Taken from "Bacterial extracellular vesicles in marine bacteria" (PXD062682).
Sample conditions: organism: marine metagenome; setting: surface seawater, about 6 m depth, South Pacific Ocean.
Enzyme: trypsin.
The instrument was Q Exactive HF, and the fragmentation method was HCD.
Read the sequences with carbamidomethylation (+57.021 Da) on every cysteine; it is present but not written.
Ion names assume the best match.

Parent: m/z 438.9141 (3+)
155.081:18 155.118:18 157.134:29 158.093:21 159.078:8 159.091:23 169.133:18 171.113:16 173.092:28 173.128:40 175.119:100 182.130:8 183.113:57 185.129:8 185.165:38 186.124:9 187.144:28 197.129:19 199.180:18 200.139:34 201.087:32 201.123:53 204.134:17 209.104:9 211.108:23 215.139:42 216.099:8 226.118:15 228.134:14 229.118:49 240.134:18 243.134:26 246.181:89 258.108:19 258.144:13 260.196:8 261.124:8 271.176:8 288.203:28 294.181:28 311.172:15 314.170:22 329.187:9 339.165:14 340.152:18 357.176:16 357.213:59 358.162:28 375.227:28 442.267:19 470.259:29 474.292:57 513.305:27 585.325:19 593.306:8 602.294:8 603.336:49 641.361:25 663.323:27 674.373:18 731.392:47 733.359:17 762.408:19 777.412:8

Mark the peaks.
246.181: y2
375.227: y3
474.292: y4
603.336: y5
674.373: y6
731.392: y7
200.139: b2
442.267: b4
513.305: b5
641.361: b7
357.213: y3-H2O
585.325: y5-H2O
182.130: b2-H2O
183.113: b2-NH3
258.108: internal-GAE
314.170: internal-LEA
340.152: internal-EVE-H2O
357.176: internal-GAEV
358.162: internal-EVE

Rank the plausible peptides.
  AKLEAAGAEVEVK: 98%

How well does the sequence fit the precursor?
The theoretical m/z is 438.9136, which gives an error of +1.1 ppm.

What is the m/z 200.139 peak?
m/z 200.139 is identified as b2, representing the first 2 residues (AK), charge 1+.

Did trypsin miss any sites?
1 (after K2).

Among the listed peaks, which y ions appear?
y2, y3, y4, y5, y6 and y7.